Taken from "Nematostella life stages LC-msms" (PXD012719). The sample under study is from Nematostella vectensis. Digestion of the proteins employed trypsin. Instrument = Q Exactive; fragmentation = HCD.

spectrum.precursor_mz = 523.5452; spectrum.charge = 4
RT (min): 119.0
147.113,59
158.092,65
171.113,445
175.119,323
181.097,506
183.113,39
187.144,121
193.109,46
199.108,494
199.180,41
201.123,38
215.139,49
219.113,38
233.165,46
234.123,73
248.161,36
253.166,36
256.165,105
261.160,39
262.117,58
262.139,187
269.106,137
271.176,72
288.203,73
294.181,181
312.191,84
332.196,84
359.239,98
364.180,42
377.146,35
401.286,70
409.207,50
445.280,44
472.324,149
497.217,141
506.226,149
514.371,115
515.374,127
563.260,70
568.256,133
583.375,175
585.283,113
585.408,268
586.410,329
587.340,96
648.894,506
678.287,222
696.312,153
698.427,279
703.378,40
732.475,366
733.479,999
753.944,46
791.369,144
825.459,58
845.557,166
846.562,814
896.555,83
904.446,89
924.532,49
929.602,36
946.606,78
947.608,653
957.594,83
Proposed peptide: HMLDAQVMLRPLVDIALR
Match confidence: 99%
Mods: none; Chemical formula: C92H159N27O24S2; Theoretical neutral mass: 2090.1493 Da; Precursor error: +1.2 ppm; Intensity explained: 26%; Bond coverage: 13 of 17; Source protein: phosphoglucomutase (alpha-D-glucose-1,6-bisphosphate-dependent) (NEMVEDRAFT_v1g235307, A7SDH5); Location: 532-549; Species: Nematostella vectensis; Measured neutral mass: 2090.152 Da
Annotation:
| m/z | ion |
|---|---|
| 175.119 | y1 |
| 288.203 | y2 |
| 359.239 | y3 |
| 472.324 | y4 |
| 294.181 | y5 2+ |
| 896.555 | y8 |
| 583.375 | y10 2+ |
| 648.894 | y11 2+ |
| 698.427 | y12 2+ |
| 269.106 | b2 |
| 497.217 | b4 |
| 568.256 | b5 |
| 696.312 | b6 |
| 703.378 | b12 2+ |
| 158.092 | y1-NH3 |
| 271.176 | y2-NH3 |
| 753.944 | y13-NH3 2+ |
| 364.180 | b3-H2O |